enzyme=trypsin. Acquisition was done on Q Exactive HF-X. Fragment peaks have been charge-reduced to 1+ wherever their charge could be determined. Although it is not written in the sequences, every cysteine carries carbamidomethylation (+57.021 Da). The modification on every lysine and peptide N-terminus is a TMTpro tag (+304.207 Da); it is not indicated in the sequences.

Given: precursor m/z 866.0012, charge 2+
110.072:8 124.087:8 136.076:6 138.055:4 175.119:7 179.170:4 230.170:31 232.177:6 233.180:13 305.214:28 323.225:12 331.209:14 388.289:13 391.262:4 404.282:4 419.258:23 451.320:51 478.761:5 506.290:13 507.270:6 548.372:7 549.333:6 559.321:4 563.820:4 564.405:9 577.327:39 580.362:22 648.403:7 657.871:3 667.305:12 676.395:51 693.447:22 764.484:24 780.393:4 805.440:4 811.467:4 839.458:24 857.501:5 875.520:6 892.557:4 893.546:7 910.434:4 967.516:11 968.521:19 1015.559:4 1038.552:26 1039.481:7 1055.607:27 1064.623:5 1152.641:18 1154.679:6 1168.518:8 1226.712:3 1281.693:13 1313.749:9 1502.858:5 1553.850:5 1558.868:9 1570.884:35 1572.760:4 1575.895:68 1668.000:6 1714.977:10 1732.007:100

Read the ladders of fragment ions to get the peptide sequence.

The precursor ion (m/z 866.0012, charge 2+) has a neutral mass of 1729.988 Da.

The y ladder begins at 19.018 (water plus a proton) and is read from the C-terminus:
y1 451.320: +432.302 = K(+304.21)
y2 580.362: +129.042 = E
y3 693.447: +113.085 = L/I
y4 764.484: +71.037 = A
y6 1055.607: +291.123 = possibly Q + Y
y7 1154.679: +99.072 = V
Delta mass, final y ion to intact peptide (MH+): 576.32 = a gap, left open

b ladder, read from the N-terminal end, beginning with a proton (1.007):
b1 419.258: +418.251 = N with the terminal +304.21
b2 506.290: +87.032 = S
b3 577.327: +71.037 = A
b4 676.395: +99.068 = V
b5 839.458: +163.063 = Y
b6 967.516: +128.058 = Q
b7 1038.552: +71.036 = A
From the last b ion to the whole peptide (MH+, less water): 674.43 = a gap, left open

So the match is NSAVYQALEK, and its mass works out to 1729.986 Da. These steps cannot tell L from I.

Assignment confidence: 99%
Assigned peaks: 136.076 = imm Y, 305.214 = intact tag, 391.262 = a1, 419.258 = b1, 451.320 = y1, 506.290 = b2, 549.333 = a3, 559.321 = b3-H2O, 577.327 = b3, 580.362 = y2, 648.403 = a4, 676.395 = b4, 693.447 = y3, 764.484 = y4, 811.467 = a5, 839.458 = b5, 875.520 = y5-NH3, 967.516 = b6, 1038.552 = b7, 1055.607 = y6, 1154.679 = y7